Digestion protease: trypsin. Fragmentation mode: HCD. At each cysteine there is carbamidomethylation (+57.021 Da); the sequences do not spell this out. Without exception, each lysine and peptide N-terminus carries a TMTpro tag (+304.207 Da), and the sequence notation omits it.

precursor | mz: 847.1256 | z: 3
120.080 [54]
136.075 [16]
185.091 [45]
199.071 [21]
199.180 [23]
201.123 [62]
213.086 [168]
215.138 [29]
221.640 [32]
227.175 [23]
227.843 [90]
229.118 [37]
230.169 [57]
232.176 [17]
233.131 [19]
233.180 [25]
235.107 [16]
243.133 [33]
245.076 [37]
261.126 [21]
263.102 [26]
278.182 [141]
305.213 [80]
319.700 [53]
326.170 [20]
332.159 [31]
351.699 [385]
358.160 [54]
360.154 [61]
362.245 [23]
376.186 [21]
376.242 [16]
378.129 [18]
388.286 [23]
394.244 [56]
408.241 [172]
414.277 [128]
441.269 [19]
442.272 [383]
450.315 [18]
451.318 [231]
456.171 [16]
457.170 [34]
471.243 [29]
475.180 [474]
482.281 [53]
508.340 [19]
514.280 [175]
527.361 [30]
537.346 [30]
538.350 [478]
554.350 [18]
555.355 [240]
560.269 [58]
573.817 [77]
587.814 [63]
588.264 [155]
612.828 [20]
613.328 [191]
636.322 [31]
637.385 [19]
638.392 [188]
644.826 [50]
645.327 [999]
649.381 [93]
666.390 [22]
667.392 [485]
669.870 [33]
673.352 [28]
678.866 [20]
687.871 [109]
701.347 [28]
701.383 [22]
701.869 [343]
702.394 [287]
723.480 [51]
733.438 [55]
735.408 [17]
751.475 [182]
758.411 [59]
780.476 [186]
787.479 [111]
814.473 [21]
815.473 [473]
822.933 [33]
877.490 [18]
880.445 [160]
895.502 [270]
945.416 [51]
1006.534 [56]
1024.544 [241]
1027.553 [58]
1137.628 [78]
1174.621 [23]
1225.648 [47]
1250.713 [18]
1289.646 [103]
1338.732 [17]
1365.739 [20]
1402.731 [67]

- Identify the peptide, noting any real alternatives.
  HLM[Oxidation]LPDFDLLEDIESK
Estimated probability: 99%
Next best: none found

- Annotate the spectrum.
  {"F immonium": 120.080, "internal-PD-CO": 185.091, "internal-LL-CO": 199.180, "internal-DL-CO": 201.123, "internal-PD": 213.086, "internal-LE-CO": 215.138, "b1++": 221.640, "internal-LL": 227.175, "internal-DL": 229.118, "internal-LM[Oxidation]-CO": 233.131, "internal-DF-CO": 235.107, "internal-LE": 243.133, "internal-ED": 245.076, "internal-LM[Oxidation]": 261.126, "internal-DF": 263.102, "b2++": 278.182, "whole tag": 305.213, "internal-LPD": 326.170, "b3++": 351.699, "internal-LED": 358.160, "internal-PDF": 360.154, "internal-FDL": 376.186, "internal-DFD": 378.129, "b4++": 408.241, "a1+": 414.277, "b1+": 442.272, "y1+": 451.318, "internal-DLLE": 471.243, "internal-PDFD": 475.180, "b6++": 514.280, "a2+": 527.361, "b2-H2O+": 537.346, "y2+": 538.350, "b2+": 555.355, "b7++": 587.814, "internal-PDFDL": 588.264, "y13+++": 613.328, "b8-H2O++": 636.322, "b3-CH4SO+": 638.392, "b8++": 645.327, "y3-H2O+": 649.381, "y3+": 667.392, "internal-PDFDLL": 701.347, "b9++": 701.869, "b3+": 702.394, "b4-CH4SO+": 751.475, "b10++": 758.411, "y4+": 780.476, "a4+": 787.479, "b4+": 815.473, "b11++": 822.933, "y5-H2O+": 877.490, "b12++": 880.445, "y5+": 895.502, "y6-H2O+": 1006.534, "y6+": 1024.544, "b6+": 1027.553, "y7+": 1137.628, "b7+": 1174.621, "b8-CH4SO+": 1225.648, "y8+": 1250.713, "b8+": 1289.646, "b9-CH4SO+": 1338.732, "y9+": 1365.739, "b9+": 1402.731}